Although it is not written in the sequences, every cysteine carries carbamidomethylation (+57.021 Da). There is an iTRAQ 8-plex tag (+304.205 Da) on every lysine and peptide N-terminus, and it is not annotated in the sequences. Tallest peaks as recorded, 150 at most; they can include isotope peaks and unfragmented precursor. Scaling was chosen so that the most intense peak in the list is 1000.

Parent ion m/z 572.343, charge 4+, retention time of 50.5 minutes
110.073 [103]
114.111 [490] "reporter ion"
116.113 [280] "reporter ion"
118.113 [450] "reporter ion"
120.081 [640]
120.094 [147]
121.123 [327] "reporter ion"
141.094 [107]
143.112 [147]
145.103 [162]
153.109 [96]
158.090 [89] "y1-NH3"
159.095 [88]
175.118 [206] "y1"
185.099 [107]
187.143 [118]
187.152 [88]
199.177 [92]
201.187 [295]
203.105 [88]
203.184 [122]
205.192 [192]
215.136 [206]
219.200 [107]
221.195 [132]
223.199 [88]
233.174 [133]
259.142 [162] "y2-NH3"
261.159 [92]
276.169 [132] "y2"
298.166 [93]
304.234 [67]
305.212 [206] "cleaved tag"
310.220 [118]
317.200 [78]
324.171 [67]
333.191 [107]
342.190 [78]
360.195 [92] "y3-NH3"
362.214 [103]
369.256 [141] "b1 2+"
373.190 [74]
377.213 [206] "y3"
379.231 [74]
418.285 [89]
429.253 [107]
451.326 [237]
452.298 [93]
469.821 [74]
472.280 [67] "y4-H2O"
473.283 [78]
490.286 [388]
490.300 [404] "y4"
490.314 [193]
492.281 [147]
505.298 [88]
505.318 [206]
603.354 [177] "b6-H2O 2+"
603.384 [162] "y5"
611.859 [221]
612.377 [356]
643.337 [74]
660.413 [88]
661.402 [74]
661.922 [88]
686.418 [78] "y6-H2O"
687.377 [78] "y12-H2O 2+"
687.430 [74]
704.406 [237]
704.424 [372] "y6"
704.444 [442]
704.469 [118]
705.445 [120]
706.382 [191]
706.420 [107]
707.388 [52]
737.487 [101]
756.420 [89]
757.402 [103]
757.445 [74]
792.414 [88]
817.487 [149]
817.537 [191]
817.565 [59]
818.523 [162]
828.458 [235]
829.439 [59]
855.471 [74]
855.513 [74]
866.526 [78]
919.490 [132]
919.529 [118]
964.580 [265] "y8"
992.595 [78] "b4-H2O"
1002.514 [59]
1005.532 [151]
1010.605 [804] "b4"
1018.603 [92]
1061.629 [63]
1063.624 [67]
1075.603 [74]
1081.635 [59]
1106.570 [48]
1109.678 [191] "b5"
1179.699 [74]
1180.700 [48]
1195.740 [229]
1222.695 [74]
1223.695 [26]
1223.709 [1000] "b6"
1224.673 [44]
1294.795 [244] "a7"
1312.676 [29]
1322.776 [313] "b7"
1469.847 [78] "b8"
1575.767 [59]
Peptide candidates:
* KGTDVNVFITILTTR: firm, 99%
PTMs: only the fixed ones
Calculated mass: 2285.3568 Da
Bonds covered: 12 of 14
Observed mass: 2285.343 Da
Order taken from the database: G2-D4

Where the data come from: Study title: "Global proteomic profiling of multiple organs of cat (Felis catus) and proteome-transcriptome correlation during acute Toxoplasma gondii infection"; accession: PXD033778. The sample derives from Felis catus. Enzyme used for proteolysis: trypsin. The instrument was TripleTOF 5600.